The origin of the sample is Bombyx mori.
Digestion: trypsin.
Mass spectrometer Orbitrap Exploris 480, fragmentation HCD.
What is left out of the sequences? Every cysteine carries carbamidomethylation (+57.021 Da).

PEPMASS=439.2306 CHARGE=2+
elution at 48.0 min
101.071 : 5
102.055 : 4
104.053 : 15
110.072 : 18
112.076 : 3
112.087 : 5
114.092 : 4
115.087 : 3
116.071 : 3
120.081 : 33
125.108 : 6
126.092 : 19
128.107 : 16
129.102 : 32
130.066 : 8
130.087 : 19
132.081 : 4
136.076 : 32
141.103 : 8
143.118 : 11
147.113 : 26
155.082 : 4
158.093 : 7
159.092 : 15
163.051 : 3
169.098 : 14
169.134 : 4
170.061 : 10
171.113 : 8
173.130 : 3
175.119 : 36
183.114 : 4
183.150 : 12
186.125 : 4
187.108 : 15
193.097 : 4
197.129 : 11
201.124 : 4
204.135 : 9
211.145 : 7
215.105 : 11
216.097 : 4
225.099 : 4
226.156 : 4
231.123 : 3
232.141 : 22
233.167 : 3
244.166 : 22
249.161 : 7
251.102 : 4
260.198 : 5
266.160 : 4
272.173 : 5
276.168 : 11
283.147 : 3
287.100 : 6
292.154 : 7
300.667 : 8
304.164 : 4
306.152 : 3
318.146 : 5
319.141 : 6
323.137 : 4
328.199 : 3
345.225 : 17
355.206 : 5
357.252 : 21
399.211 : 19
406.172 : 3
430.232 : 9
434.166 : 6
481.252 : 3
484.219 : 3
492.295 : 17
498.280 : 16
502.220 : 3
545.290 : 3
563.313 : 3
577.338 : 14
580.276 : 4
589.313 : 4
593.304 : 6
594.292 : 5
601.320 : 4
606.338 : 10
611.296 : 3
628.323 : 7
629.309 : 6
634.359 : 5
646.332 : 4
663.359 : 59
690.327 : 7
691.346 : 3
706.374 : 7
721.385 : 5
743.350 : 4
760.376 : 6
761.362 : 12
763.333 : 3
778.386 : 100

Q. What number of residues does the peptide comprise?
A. Residues: 8.

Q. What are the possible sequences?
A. VN(+0.98)GNFIGR
ID confidence: 99%

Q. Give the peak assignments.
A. 112.09 (imm. R-NH3), 120.08 (imm. F), 158.09 (y1-NH3), 175.12 (y1), 187.11 (a2), 215.11 (b2), 232.14 (y2), 287.10 (N(+0.98)GN internal), 319.14 (GNF internal), 328.20 (y3-NH3), 345.23 (y3), 434.17 (N(+0.98)GNF internal), 492.30 (y4), 589.31 (y5-NH3), 606.34 (y5), 663.36 (y6), 761.36 (y7-NH3), 778.39 (y7)

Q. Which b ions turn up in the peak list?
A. b2.

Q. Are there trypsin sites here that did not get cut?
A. Missed sites: 0.